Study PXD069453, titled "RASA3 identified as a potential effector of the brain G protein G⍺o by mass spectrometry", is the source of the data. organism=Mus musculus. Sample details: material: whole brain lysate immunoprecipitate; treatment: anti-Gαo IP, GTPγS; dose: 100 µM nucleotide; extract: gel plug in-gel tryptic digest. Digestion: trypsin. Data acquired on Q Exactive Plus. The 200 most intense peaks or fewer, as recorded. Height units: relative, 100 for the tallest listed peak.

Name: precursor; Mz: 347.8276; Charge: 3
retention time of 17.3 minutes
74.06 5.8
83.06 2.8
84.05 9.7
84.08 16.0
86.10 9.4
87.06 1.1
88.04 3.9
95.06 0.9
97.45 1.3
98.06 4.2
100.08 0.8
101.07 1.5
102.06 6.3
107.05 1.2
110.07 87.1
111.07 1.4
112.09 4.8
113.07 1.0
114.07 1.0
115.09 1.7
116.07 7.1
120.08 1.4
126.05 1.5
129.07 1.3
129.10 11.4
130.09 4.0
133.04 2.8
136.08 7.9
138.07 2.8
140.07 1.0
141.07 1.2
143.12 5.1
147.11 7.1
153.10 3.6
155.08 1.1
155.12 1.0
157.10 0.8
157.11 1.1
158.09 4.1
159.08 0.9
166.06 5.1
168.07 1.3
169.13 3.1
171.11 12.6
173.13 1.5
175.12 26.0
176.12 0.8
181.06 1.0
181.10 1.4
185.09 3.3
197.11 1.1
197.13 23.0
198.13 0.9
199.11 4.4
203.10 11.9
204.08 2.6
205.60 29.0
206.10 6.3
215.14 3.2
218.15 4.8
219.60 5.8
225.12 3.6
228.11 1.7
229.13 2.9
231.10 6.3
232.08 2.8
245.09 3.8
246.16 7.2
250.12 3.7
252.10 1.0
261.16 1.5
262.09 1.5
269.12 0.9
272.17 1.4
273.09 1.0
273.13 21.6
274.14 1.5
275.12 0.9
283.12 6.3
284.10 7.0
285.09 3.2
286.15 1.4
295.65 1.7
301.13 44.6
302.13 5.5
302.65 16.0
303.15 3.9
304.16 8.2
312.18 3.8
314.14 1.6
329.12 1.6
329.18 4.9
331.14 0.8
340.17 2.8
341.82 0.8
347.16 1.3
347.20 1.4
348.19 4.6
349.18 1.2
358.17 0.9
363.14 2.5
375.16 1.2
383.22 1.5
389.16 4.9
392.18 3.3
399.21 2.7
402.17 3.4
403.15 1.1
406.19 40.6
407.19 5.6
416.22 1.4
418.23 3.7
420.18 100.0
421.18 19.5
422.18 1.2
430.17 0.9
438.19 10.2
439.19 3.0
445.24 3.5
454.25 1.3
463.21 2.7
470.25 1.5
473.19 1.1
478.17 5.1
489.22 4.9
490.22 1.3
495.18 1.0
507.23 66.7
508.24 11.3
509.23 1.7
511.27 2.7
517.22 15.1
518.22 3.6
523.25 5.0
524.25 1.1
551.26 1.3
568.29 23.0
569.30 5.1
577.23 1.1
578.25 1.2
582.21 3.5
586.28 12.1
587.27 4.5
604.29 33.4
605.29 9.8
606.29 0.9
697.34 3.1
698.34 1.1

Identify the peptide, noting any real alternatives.
1) HYHPTC[+57.0215]AR - confident

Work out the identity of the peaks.
175.12 -> y1; 246.16 -> y2; 406.19 -> y3; 507.23 -> y4; 604.29 -> y5; 302.65 -> y5++; 301.13 -> b2; 438.19 -> b3; 219.60 -> b3++; 157.11 -> y1-H2O; 158.09 -> y1-NH3; 229.13 -> y2-NH3; 389.16 -> y3-NH3; 489.22 -> y4-H2O; 586.28 -> y5-H2O; 283.12 -> b2-H2O; 420.18 -> b3-H2O; 273.13 -> a2; 341.82 -> parent-H2O+++; 171.11 -> internal PT-CO; 181.10 -> internal PT-H2O; 199.11 -> internal PT; 262.09 -> internal TC[+57.0215]; 430.17 -> internal PTC[+57.0215]A; 74.06 -> imm. T; 110.07 -> imm. H; 112.09 -> imm. R-NH3; 133.04 -> imm. C(cam); 136.08 -> imm. Y; 111.07 -> imm. H M+1; 176.12 -> y1 M+1; 274.14 -> a2 M+1; 302.13 -> b2 M+1; 303.15 -> y5++ M+1; 407.19 -> y3 M+1; 421.18 -> b3-H2O M+1; 422.18 -> b3-H2O M+2; 439.19 -> b3 M+1; 508.24 -> y4 M+1; 605.29 -> y5 M+1; 606.29 -> y5 M+2

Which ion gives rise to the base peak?
The m/z 420.18 peak is b3-H2O, meaning the first 3 residues (HYH), charge 1+ after loss of water.